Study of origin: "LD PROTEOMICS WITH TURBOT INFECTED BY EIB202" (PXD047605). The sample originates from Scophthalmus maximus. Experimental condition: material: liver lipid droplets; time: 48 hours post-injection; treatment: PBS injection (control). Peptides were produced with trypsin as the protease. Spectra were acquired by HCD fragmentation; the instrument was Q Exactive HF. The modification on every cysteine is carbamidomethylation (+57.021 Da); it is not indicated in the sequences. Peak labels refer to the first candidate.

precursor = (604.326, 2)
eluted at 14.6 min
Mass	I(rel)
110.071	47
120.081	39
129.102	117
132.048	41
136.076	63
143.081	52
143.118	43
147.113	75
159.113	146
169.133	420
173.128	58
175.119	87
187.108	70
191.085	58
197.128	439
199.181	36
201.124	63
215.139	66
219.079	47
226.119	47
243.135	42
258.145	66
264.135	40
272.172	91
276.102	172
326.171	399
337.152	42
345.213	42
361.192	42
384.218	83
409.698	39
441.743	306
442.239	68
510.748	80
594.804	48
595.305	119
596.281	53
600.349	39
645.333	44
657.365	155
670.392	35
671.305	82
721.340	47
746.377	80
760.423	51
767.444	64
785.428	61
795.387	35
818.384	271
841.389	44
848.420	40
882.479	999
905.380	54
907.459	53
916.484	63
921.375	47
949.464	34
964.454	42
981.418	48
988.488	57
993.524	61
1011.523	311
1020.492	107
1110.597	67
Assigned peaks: 175.119 is y1 | 272.172 is y2 | 600.349 is y6 | 657.365 is y7 | 785.428 is y8 | 882.479 is y9 | 441.743 is y9 2+ | 1011.523 is y10 | 1110.597 is y11 | 197.128 is b2 | 326.171 is b3 | 169.133 is a2 | 226.119 is PQ internal
Top candidate: PVEPQGGTGLPR (confidence 0.99)
Formula: C52H86N16O17; Intensity explained: 51%; Cleavages seen: 8 of 11